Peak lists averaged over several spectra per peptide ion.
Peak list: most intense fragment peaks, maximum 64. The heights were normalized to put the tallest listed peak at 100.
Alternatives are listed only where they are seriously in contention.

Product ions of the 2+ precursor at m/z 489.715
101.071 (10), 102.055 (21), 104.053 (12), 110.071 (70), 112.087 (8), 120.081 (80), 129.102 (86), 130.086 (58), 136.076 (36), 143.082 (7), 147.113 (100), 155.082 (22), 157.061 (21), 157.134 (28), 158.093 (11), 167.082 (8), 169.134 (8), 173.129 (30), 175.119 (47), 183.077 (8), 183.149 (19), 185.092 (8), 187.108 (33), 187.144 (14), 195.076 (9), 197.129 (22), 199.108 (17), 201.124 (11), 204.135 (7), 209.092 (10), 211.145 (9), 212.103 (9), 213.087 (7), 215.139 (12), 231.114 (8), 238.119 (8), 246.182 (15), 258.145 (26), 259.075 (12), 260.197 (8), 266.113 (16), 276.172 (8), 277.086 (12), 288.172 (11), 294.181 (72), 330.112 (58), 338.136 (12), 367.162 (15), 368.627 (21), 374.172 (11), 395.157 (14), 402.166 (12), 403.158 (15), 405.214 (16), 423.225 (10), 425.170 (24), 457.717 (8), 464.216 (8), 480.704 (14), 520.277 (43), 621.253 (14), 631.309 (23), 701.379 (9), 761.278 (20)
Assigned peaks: 147.113 is y1 | 294.181 is y2 | 423.225 is y3 | 520.277 is y4 | 183.077 is b2 | 330.112 is b3 | 129.102 is y1-H2O | 130.086 is y1-NH3 | 276.172 is y2-H2O | 405.214 is y3-H2O | 631.309 is y5-H2O | 266.113 is b3-CH4SO | 395.157 is b4-CH4SO | 621.253 is b6-CH4SO | 155.082 is a2 | 457.717 is p-CH4SO²⁺ | 374.172 is int(PEF) | 102.055 is E immonium | 104.053 is M immonium | 120.081 is F immonium
Shortlist:
1) E[Glu->pyro-Glu]AM[Oxidation]EPEFK (0.99)
Elemental formula: C43H63N9O15S
Explained intensity: 48%
Protein: Serine hydroxymethyltransferase (glyA, P0A825)
Residues: 278-285
Order taken from the database: E1-A2

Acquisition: The sample comes from Escherichia coli. Fragmentation by HCD.